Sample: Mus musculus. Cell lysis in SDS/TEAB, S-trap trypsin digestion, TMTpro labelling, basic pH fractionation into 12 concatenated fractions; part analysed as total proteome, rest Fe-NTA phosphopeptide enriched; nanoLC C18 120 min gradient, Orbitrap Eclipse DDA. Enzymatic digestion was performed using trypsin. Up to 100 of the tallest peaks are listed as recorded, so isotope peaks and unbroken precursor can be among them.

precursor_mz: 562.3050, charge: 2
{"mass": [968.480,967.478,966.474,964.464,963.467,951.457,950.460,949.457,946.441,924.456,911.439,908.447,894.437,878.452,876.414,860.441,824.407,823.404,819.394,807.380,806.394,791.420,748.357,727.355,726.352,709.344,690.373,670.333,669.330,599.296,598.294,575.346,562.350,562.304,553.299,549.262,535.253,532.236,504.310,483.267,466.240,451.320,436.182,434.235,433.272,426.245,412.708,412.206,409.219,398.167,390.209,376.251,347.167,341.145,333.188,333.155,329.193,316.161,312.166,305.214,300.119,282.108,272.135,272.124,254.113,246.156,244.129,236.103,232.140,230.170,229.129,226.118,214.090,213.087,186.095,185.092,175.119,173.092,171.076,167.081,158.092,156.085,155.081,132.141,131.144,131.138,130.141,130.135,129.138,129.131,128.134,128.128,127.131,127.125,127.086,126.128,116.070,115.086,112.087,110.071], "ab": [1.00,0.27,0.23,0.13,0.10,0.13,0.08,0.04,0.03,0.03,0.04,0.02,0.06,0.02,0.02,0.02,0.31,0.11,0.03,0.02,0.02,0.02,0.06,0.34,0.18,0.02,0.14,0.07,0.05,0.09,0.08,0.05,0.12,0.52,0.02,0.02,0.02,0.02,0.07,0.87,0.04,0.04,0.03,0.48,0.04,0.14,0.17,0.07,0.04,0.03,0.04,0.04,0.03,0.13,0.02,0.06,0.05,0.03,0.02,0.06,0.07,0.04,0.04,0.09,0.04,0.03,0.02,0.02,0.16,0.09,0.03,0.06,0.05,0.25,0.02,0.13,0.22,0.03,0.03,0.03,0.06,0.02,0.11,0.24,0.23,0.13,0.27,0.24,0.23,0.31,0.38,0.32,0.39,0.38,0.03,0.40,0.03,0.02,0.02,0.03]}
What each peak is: y1 +R at 175.119; y2 +A at 246.156; y3 +S at 333.188; y4 +T at 434.235; y5 +D at 549.262; y8 +GAA at 748.357; b1 +(tmtpro)-A at 376.251; b2 +G at 433.272; b3 +A at 504.310; b4 +A at 575.346; b5 +D at 690.373; b6 +T at 791.420; b7 +S at 878.452; y1-NH3 at 158.092; y2-NH3 at 229.129; y3-NH3 at 316.161; y5-NH3 at 532.236; b7-H2O at 860.441; precursor-H2O++ at 553.299; precursor++ at 562.304; Imm-R-NH3 at 112.087; intact tag at 305.214; tag reporter at 126.128; tag reporter at 127.125; tag reporter at 127.131; tag reporter at 128.128; tag reporter at 128.134; tag reporter at 129.131; tag reporter at 129.138; tag reporter at 130.135; tag reporter at 130.141; tag reporter at 131.138; tag reporter at 131.144; tag reporter at 132.141
Top candidate: (tmtpro)-AGAADTSAR
Probability correct: 99%
Modifications: a TMTpro tag on the N-terminus
Formula: C39[13C]7H79N13[15N]2O17
Calculated monoisotopic mass: 1122.5954 Da
Precursor error: +0.1 ppm
Matched intensity: 45%
Cleavages seen: 8 of 8
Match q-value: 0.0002
Protein match: Obscurin-like protein 1 (Obsl1, D3YYU8)
Location: 1341-1349
Taxon: Mus musculus